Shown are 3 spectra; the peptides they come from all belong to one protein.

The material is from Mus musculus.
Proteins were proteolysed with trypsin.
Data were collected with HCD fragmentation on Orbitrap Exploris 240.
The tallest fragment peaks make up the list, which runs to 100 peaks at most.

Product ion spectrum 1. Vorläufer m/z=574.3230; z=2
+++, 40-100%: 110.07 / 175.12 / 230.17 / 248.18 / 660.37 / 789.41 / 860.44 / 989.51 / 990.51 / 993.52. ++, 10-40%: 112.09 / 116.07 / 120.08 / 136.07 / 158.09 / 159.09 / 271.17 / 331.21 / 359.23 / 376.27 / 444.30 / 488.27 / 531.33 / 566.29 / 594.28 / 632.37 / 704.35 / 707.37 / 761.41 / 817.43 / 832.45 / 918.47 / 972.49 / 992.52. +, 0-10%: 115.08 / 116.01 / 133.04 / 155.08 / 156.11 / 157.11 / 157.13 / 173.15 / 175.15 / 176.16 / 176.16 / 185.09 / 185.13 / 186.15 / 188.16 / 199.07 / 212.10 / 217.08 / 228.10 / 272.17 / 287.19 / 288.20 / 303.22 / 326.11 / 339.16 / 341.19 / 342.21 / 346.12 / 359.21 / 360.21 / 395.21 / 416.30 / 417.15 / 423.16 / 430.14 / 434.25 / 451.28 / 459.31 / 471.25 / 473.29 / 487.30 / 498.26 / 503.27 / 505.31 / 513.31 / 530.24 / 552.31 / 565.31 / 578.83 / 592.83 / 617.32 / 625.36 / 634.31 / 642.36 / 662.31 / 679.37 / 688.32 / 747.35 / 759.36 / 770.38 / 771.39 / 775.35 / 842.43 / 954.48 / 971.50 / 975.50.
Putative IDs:
  [TMT6plex]-TLSEEAIR, probability 99%
Annotated peaks: y1 = 175.12, b5 = 789.41, cleaved tag = 230.17, b6 = 860.44, b4 = 660.37, y3 = 359.23, y7 = 817.43, y4 = 488.27, a5 = 761.41, b1 = 331.21, b3 = 531.33, y1-NH3 = 158.09, y6 = 704.35, b2 = 444.30, imm. R-NH3 = 112.09, a6 = 832.45, a4 = 632.37, y2-NH3 = 271.17, a1 = 303.22, int(SEEA) = 417.15, precursor-H2O++ = 565.31, b4-H2O = 642.36, y2 = 288.20, b3-H2O = 513.31, int(SEE) = 346.12, y5 = 617.32, a2 = 416.30, y3-NH3 = 342.21, y4-NH3 = 471.25, y1-H2O = 157.11, b6-H2O = 842.43

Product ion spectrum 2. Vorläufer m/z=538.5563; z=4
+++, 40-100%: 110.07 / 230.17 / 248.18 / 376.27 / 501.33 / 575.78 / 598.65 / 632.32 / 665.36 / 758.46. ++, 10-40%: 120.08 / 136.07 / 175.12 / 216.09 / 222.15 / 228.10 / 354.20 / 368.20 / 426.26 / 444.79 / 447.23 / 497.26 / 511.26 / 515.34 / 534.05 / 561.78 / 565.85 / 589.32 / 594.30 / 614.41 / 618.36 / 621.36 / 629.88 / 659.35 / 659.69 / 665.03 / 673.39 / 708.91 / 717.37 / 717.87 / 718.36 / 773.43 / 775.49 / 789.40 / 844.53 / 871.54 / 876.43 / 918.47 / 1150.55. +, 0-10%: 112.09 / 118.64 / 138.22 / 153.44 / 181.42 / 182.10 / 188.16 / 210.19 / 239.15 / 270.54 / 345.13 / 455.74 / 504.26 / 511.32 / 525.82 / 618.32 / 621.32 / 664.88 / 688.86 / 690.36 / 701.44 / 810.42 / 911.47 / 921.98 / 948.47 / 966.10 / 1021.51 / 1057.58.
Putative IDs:
  [TMT6plex]-GRYEASQELLGSVRK[TMT6plex], probability 99%
Annotated peaks: b8++ = 575.78, cleaved tag = 230.17, y1 = 376.27, y7++ = 501.33, b9++ = 632.32, y5-NH3 = 758.46, imm. Y = 136.07, b4-NH3 = 718.36, b7++ = 511.26, y11++ = 708.91, b2++ = 222.15, y8++ = 565.85, y10++ = 673.39, b4++ = 368.20, b3-NH3 = 589.32, precursor-H2O++++ = 534.05, y6++ = 444.79, y9-NH3++ = 621.36, y2-NH3 = 515.34, y9++ = 629.88, b6++ = 447.23, y3-NH3 = 614.41, y12++ = 773.43, y5 = 775.49, y6-NH3 = 871.54, b2-NH3 = 426.26, b8 = 1150.55, b5-NH3 = 789.40, int(SQ) = 216.09, b6-NH3 = 876.43, b11++ isotope = 717.87, b11++ = 717.37, b7 = 1021.51, b10++ = 688.86, imm. R-NH3 = 112.09, y4-NH3 = 701.44, int(SQE) = 345.13, y10-NH3++ = 664.88, b13++ = 810.42

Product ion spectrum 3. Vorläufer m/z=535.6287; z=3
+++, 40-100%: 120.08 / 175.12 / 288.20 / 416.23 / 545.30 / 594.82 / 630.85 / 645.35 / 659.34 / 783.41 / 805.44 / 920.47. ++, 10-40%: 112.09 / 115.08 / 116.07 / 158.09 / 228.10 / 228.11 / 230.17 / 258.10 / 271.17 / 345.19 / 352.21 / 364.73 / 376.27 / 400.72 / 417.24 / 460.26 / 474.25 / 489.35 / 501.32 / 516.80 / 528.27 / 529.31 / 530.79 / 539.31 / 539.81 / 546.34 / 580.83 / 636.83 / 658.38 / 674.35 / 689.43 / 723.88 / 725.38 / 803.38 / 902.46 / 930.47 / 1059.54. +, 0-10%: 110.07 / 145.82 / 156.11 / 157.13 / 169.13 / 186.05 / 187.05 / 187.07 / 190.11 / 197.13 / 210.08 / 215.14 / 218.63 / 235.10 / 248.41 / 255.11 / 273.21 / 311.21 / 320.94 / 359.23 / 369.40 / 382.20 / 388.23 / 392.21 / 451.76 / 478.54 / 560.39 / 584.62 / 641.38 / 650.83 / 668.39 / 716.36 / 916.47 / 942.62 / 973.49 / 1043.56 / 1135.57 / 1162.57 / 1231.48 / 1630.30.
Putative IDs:
  [TMT6plex]-DALRDFLQELR, probability 99%
Annotated peaks: y2 = 288.20, y1 = 175.12, b5-NH3 = 783.41, imm. F = 120.08, b9++ = 659.34, y4 = 545.30, b8++ = 594.82, y10++ = 630.85, b2 = 416.23, y6 = 805.44, y7 = 920.47, y5 = 658.38, b1 = 345.19, b5++ = 400.72, b7++ = 530.79, b3 = 529.31, y1-NH3 = 158.09, b6-NH3 = 930.47, b6++ = 474.25, y3 = 417.24, imm. R-NH3 = 112.09, cleaved tag = 230.17, y2-NH3 = 271.17, int(QE) = 258.10, a3 = 501.32, y4-NH3 = 528.27, y8-NH3 = 1059.54, y7-H2O = 902.46, a2 = 388.23, b4-NH3 = 668.39, b5-NH3++ = 392.21, b7-NH3 = 1043.56, b9-NH3++ = 650.83

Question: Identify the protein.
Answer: Rootletin (Crocc, Q8CJ40).